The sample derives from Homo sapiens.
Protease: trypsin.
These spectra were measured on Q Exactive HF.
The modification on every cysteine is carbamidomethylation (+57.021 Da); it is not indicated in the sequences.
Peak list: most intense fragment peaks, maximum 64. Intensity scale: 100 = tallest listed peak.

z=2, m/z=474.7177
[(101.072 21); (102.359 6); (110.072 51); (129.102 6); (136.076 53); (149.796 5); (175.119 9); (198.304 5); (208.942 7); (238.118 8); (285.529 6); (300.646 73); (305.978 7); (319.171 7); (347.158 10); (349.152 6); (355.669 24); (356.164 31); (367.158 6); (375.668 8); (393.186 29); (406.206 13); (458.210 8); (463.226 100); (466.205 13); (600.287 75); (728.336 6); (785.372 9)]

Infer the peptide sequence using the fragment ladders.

The precursor, m/z 474.7177 with charge state 2+, has neutral mass 947.421 Da.

The y series goes from the C-terminus, and its starting value is water plus a proton (19.018):
y1 175.119: +156.101 = R
y3 319.171: +144.052 = possibly G + S
y4 406.206: +87.035 = S
y5 463.226: +57.020 = G
y6 600.287: +137.061 = H
y7 728.336: +128.049 = Q
y8 785.372: +57.036 = G
End of the y ladder to MH+: 163.06 = Y

Sequence with mass gaps: YGQHGS(144.052 Da)R.

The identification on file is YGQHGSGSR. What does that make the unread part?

144.052 Da is GS, whose residues add up to 144.053.
Total: 947.421 Da calculated, 947.421 Da from the precursor.

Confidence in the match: 99%
Peaks accounted for:
101.072	imm Q
110.072	imm H
136.076	imm Y
175.119	y1
300.646	y6(2+)
319.171	y3
349.152	b3
355.669	y7-H2O(2+)
356.164	y7-NH3(2+)
393.186	y8(2+)
406.206	y4
463.226	y5
466.205	precursor-NH3(2+)
600.287	y6
728.336	y7
785.372	y8